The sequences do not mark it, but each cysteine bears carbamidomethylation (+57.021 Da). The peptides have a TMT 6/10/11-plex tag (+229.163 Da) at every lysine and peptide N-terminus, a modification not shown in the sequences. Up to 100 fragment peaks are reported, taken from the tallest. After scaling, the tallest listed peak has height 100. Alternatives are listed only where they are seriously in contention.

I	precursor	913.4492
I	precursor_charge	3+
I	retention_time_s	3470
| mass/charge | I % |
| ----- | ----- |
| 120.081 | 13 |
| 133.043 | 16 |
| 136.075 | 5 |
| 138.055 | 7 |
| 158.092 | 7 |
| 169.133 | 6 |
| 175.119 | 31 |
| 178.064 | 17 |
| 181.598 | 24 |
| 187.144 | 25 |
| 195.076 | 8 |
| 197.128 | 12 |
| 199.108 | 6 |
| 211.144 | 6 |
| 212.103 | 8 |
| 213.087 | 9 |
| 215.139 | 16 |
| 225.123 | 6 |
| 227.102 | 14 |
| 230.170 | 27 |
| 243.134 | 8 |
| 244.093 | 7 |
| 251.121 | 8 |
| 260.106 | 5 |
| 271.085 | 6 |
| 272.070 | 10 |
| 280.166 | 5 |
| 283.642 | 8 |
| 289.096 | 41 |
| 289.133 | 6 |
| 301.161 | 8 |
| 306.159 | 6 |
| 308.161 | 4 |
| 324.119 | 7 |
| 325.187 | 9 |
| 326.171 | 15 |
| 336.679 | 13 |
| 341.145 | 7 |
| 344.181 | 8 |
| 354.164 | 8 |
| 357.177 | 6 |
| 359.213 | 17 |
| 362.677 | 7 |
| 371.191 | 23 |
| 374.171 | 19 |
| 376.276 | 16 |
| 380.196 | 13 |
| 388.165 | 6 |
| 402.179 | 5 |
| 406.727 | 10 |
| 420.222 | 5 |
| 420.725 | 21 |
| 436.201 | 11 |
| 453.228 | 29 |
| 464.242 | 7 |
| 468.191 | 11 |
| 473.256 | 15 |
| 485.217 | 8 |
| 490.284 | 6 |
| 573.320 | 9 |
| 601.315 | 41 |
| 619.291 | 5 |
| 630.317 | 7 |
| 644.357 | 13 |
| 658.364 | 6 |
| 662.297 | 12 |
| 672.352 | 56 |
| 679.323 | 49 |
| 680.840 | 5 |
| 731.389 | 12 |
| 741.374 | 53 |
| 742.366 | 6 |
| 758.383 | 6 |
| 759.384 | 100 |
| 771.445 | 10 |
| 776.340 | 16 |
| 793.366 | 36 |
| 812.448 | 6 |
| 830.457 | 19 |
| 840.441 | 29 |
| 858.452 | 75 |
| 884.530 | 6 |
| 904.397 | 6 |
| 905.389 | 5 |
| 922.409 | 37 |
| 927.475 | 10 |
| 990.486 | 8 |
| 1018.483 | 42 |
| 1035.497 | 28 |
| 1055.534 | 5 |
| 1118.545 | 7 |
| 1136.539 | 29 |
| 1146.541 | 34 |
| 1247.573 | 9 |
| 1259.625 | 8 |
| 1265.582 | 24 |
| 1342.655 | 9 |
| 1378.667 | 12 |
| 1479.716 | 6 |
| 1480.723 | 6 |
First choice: ENQASVCQLTLETLENPEFMR [99%]
Modified residues: only the fixed ones
Residues the ladder does not order: P17-E18
Ions assigned:
y1+ 175.119
y2+ 306.159
y3+ 453.228
y5+ 679.323
y6+ 793.366
y7+ 922.409
y8+ 1035.497
y9+ 1136.539
y10+ 1265.582
y11+ 1378.667
y12+ 1479.716
y16++ 990.486
b1+ 359.213
b2+ 473.256
b3+ 601.315
b4+ 672.352
b5+ 759.384
b6+ 858.452
b7+ 1018.483
b8+ 1146.541
b9+ 1259.625
y1-NH3+ 158.092
y2-NH3+ 289.133
y3-NH3+ 436.201
y5-NH3+ 662.297
y6-NH3+ 776.340
y7-H2O+ 904.397
y7-NH3+ 905.389
y10-H2O+ 1247.573
b5-H2O+ 741.374
b6-H2O+ 840.441
b10-H2O+ 1342.655
a3+ 573.320
a4+ 644.357
a5+ 731.389
a6+ 830.457
a8+ 1118.545
internal LT-CO 187.144
internal LT-H2O 197.128
internal PE-CO 199.108
internal NP 212.103
internal LT 215.139
internal LE-H2O 225.123
internal PE 227.102
internal LE 243.134
internal EN 244.093
internal VC 260.106
internal CQ 289.096
internal TLE-H2O 326.171
internal ENP 341.145
internal TLE 344.181
internal LEN 357.177
internal PEF 374.171
internal VCQ 388.165
internal CQL 402.179
F immonium 120.081
C(cam) immonium 133.043
whole tag 230.170
y12+ isotope 1480.723

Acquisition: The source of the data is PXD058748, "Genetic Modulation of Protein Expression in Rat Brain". The sample was sourced from Rattus norvegicus. Recorded for this sample: material: whole brain. Proteins were digested with trypsin. Instrument used: Orbitrap Fusion. Fragmentation used: HCD.